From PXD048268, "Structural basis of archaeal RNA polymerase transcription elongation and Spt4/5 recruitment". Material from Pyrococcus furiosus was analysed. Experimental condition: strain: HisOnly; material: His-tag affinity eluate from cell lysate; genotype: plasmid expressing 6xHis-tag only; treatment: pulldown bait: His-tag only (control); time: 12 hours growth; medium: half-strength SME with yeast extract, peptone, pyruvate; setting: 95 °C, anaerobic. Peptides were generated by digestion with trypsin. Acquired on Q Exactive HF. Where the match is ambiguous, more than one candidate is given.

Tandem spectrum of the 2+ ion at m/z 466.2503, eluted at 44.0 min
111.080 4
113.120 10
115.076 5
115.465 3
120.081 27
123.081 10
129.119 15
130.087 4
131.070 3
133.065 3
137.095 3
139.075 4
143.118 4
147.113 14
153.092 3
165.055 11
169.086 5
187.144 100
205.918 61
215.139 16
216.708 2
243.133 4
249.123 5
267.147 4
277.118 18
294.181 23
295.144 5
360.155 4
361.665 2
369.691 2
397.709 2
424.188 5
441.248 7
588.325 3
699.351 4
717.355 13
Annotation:
147.113 → y(1) +K
294.181 → y(2) +F
441.248 → y(3) +F
588.325 → y(4) +F
717.355 → y(5) +E
215.139 → b(2) +TL
130.087 → y(1)-NH3
699.351 → y(5)-H2O
187.144 → a(2)
243.133 → internal LE
249.123 → internal EF-CO
267.147 → internal FF-CO
277.118 → internal EF
295.144 → internal FF
424.188 → internal EFF
120.081 → imm. F
Assignment: TLEFFFK (almost certain)
Modifications: none | Chemical formula: C48H66N8O11 | Error: +1.0 ppm | Share of listed intensity explained: 62% | Cleavages seen: 5 of 6 | Precursor neutral mass: 930.486 Da | Order taken from the database: T1-L2